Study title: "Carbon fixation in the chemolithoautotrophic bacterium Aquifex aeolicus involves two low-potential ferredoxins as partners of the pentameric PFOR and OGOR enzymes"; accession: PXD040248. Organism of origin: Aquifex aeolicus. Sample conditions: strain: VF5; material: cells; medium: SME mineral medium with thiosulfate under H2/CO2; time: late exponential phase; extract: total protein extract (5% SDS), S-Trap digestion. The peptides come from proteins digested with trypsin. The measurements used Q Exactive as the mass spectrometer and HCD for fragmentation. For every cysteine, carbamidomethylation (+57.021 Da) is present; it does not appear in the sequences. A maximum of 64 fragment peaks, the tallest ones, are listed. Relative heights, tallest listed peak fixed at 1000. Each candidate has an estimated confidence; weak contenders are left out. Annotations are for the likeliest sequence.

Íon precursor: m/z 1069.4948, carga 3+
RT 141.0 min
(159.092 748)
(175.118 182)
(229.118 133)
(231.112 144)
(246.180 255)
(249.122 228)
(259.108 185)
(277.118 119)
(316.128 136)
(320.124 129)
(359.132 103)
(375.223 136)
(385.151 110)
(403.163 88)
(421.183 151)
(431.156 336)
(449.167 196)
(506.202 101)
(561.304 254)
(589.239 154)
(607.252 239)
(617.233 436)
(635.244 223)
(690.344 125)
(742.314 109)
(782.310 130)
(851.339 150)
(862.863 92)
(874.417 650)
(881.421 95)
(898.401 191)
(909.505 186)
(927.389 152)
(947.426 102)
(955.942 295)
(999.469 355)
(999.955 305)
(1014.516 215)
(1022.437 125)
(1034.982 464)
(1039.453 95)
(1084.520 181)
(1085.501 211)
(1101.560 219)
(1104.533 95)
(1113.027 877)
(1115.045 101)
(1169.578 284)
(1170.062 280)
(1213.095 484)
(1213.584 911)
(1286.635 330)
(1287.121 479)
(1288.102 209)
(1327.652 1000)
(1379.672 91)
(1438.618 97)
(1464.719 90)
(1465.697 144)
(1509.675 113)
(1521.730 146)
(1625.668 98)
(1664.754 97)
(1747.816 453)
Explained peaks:
246.180 y2 +VK
375.223 y3 +E
561.304 y4 +W
690.344 y5 +E
1014.516 y8 +PNL
1101.560 y9 +S
1327.652 y11 +PE
1464.719 y12 +H
1521.730 y13 +G
1747.816 y15 +PE
874.417 y15^2+
955.942 y16^2+ +Y
999.469 y17^2+ +S
1034.982 y18^2+ +A
1084.520 y19^2+ +V
1113.027 y20^2+ +G
1169.578 y21^2+ +I
1213.095 y22^2+ +S
1286.635 y23^2+ +F
1379.672 y24^2+ +W
1465.697 y26^2+ +GD
277.118 b2 +EF
449.167 b4 +GD
635.244 b5 +W
782.310 b6 +F
1039.453 b9 +SIG
1213.584 y10-NH3
947.426 y16-NH3^2+
259.108 b2-H2O
316.128 b3-H2O
431.156 b4-H2O
617.233 b5-H2O
851.339 b7-H2O
249.122 a2
607.252 a5
229.118 EV internal
320.124 FGD internal
359.132 GDW internal
421.183 PEGH internal
506.202 FGDW internal
159.092 immonium W
Proposed sequence: EFGDWFSIGVASYPEGHPESPNLEWEVK
Probability correct: 99%
Elemental formula: C149H204N34O46
Precursor mass error: -1.3 ppm
Matched intensity: 76%
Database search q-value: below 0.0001
Source protein: 5,10-methylenetetrahydrofolate reductase (metF, O67422)
Protein positions: 137-164
Species: Aquifex aeolicus
Measured neutral mass: 3205.463 Da
Residues the ladder does not order: E1-F2, G3-D4, P14-E15, P18-E19, P21-L23, V27-K28